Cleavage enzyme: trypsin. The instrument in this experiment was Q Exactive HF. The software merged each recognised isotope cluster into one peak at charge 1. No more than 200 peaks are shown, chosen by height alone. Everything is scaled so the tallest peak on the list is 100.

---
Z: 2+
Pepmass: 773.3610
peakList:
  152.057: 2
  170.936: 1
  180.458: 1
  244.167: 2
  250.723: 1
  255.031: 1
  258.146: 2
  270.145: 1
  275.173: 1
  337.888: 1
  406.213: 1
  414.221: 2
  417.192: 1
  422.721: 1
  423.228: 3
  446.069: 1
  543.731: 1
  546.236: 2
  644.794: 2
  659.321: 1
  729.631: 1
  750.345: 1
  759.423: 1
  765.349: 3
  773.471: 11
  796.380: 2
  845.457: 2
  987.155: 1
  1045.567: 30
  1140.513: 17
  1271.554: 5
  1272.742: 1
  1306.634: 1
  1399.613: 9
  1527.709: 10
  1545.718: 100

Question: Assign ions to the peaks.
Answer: y2 at 275.173, y3 at 406.213, y6 at 750.345, b3 at 417.192, b4 at 546.236, b5 at 659.321, b6 at 796.380, b9 at 1140.513, b10 at 1271.554, b11 at 1399.613, y2-NH3 at 258.146, precursor at 1545.718

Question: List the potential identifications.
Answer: RMEELHSQEMQK
Match probability: 0.99